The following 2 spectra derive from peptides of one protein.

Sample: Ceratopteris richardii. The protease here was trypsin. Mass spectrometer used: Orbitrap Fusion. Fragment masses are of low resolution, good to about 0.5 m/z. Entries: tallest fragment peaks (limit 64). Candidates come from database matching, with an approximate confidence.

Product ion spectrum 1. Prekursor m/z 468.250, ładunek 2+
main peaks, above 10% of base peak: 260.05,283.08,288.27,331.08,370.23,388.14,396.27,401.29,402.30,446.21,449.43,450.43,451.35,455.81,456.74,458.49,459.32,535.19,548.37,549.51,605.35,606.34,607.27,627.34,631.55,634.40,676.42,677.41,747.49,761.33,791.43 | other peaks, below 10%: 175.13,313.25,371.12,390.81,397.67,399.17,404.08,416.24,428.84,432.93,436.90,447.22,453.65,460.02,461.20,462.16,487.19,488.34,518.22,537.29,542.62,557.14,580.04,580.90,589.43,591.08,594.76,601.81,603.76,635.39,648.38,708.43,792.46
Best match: SGDAGFILR
ID confidence: near certain
What each peak is: 459.32 is parent-H2O^2; 605.35 is y5; 676.42 is y6; 401.29 is y3; 260.05 is b3; 548.37 is y4; 331.08 is b4; 606.34 is y5 M+1; 288.27 is y2; 535.19 is b6; 791.43 is y7; 677.41 is y6 M+1; 761.33 is b8; 402.30 is y3 M+1; 388.14 is b5; 396.27 is y7^2; 549.51 is y4 M+1; 370.23 is b5-H2O; 175.13 is y1; 648.38 is b7; 313.25 is b4-H2O; 792.46 is y7 M+1

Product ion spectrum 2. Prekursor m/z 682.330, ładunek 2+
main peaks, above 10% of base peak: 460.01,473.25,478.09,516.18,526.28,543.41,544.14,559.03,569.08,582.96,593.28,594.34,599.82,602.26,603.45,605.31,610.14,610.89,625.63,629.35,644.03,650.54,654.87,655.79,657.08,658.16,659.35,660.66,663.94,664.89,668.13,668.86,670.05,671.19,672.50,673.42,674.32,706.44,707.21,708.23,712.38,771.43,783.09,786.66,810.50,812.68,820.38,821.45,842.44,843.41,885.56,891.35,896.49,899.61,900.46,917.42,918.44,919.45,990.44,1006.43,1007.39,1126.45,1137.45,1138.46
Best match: ILMDAINDESSR
ID confidence: near certain
What each peak is: 673.42 is parent-H2O^2; 707.21 is y6; 1137.45 is y10; 820.38 is y7; 1006.43 is y9; 891.35 is y8; 1138.46 is y10 M+1; 544.14 is b5; 708.23 is y6 M+1; 526.28 is b5-H2O; 771.43 is b7; 593.28 is y5; 1007.39 is y9 M+1; 478.09 is y4; 473.25 is b4; 821.45 is y7 M+1; 516.18 is a5

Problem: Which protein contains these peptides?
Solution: Thiamine pyrimidine synthase (KP509_31G009900, A0A8T2QX45).

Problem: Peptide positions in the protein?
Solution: ILMDAINDESSR (241-252), SGDAGFILR (323-331).

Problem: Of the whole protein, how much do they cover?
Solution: 6% of the protein: 21 of 346 residues.